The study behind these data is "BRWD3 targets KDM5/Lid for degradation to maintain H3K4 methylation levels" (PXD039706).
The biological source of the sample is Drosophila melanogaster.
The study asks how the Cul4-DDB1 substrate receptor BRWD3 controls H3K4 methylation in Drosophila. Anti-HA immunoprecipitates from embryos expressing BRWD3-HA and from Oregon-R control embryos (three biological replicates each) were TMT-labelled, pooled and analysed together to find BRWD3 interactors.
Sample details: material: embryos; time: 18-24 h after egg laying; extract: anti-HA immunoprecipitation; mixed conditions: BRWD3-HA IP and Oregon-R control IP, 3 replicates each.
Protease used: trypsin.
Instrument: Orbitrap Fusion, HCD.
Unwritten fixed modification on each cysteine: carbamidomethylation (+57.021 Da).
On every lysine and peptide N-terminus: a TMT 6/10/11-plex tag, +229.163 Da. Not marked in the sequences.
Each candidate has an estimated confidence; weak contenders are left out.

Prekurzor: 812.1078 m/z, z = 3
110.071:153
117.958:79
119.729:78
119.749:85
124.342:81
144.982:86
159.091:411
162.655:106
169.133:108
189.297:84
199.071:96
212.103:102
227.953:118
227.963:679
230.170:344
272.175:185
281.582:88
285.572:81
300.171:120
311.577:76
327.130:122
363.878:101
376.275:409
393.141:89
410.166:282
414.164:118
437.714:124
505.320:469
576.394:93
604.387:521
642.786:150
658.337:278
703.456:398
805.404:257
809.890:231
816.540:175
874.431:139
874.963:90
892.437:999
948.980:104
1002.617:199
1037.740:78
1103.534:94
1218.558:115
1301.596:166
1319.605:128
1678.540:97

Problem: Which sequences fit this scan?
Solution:
1. QQGDFSPNDTIWLVVEK | 99%

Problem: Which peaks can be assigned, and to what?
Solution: {"b6": 892.437, "y3": 604.387, "y2": 505.320, "imm. W": 159.091, "y1": 376.275, "y4": 703.456, "cleaved tag": 230.170, "b4": 658.337, "b5": 805.404, "y6": 1002.617, "internal-IW-28": 272.175, "y5": 816.540, "b10-18": 1301.596, "b6-18": 874.431, "b10": 1319.605, "internal-PND": 327.130, "internal-IW": 300.171, "internal-SPND": 414.164, "b9": 1218.558, "internal-PN": 212.103, "b8": 1103.534}